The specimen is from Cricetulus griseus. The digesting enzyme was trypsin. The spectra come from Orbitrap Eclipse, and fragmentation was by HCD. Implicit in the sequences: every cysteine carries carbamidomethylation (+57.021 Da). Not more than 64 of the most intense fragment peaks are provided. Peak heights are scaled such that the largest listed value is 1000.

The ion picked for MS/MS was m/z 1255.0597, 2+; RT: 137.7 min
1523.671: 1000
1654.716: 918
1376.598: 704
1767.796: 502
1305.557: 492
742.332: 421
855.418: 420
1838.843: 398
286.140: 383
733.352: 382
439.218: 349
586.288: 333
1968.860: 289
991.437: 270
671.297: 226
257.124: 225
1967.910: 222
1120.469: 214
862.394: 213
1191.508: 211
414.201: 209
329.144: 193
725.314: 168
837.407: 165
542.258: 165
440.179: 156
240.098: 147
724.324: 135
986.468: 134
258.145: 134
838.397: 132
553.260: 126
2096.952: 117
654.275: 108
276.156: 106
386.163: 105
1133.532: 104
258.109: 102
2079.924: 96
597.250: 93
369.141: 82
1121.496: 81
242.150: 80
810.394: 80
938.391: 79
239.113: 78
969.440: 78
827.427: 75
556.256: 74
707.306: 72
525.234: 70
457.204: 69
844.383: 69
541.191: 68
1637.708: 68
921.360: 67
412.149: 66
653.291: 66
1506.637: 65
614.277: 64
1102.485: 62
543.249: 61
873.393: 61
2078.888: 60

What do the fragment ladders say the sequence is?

Since the precursor at m/z 1255.0597 has charge 2+, its neutral mass is 2508.105 Da.

y series | from C-terminus | start H2O + H+ (19.018):
y2 276.156: +257.138 = a gap (could be E + K, or R + T, in either order)
y3 439.218: +163.062 = Y
y4 586.288: +147.070 = F
y5 733.352: +147.064 = F
y6 862.394: +129.042 = E
y7 991.437: +129.043 = E
y8 1120.469: +129.032 = E
y9 1191.508: +71.039 = A
y10 1305.557: +114.049 = N
y11 1376.598: +71.041 = A
y12 1523.671: +147.073 = F
y13 1654.716: +131.045 = M
y14 1767.796: +113.080 = L/I
y15 1838.843: +71.047 = A
Between the last y ion and the whole peptide (MH+): 670.27 = residues left unassigned

Take a proton (1.007) as the start and read the b series from the N-terminus:
b 286.140: +285.133 = a gap (could be E + R, or V + W, in either order)
b 414.201: +128.061 = Q
b 542.258: +128.057 = Q
b 671.297: +129.039 = E
b 742.332: +71.035 = A
b 855.418: +113.086 = L/I
b 986.468: +131.050 = M
b 1133.532: +147.064 = F

Result: <285.133>QQEALMFANAEEEFFY<257.138>, incomplete where a mass is shown. I and L are not distinguished.

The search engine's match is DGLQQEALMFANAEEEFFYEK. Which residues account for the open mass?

The gap of 285.133 is DGL, calculated 285.132.
The gap of 257.138 is EK, calculated 257.138.
Calculated mass 2508.116 Da; observed 2508.105 Da.

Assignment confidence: very strong
Ions assigned:
276.156 y2
439.218 y3
586.288 y4
733.352 y5
862.394 y6
991.437 y7
1120.469 y8
1191.508 y9
1305.557 y10
653.291 y10^2
1376.598 y11
1523.671 y12
1654.716 y13
1767.796 y14
1838.843 y15
1967.910 y16
286.140 b3
414.201 b4
542.258 b5
671.297 b6
742.332 b7
855.418 b8
986.468 b9
1133.532 b10
844.383 y6-H2O
1102.485 y8-H2O
1506.637 y12-NH3
1637.708 y13-NH3
2078.888 y17-NH3
525.234 b5-NH3
654.275 b6-NH3
724.324 b7-H2O
725.314 b7-NH3
837.407 b8-H2O
838.397 b8-NH3
969.440 b9-NH3
258.145 a3
827.427 a8
240.098 internal QE-H2O
242.150 internal LQ
257.124 internal QQ
258.109 internal QE
329.144 internal QEA
440.179 internal FYE
457.204 internal QQEA